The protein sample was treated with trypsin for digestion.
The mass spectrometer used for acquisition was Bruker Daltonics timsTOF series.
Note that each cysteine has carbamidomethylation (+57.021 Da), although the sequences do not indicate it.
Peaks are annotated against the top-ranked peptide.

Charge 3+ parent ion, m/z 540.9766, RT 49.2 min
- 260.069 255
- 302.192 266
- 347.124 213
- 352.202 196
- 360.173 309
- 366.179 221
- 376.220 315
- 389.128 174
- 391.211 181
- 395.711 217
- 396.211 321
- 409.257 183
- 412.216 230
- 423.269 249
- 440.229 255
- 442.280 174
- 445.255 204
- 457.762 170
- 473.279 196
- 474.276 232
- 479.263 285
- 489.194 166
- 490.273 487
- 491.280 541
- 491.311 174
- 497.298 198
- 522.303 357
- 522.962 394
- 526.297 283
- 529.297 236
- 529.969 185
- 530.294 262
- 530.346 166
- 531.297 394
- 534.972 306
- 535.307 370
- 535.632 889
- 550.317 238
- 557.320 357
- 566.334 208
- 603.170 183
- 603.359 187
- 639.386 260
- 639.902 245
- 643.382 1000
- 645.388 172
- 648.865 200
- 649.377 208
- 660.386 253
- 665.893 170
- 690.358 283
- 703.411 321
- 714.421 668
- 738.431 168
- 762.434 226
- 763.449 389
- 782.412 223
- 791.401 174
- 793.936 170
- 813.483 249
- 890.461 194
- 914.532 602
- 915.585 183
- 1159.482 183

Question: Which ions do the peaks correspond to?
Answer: 352.202 [int(IHT)] | 376.220 [y4] | 395.711 [b8-H2O++] | 396.211 [b8-NH3++] | 445.255 [b9-H2O++] | 457.762 [y10++] | 473.279 [y5] | 526.297 [y11++] | 530.294 [y6] | 534.972 [precursor-H2O+++] | 535.307 [precursor-NH3+++] | 639.386 [y13++] | 643.382 [y7] | 665.893 [y14-H2O++] | 690.358 [b7-NH3] | 703.411 [y15++] | 714.421 [y8] | 791.401 [b8-NH3] | 813.483 [y9] | 890.461 [b9-NH3] | 914.532 [y10]

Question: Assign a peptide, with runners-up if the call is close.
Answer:
#1 QSGAIIHTVALGPSAAK (very high, 99%)

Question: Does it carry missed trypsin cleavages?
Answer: Zero missed sites.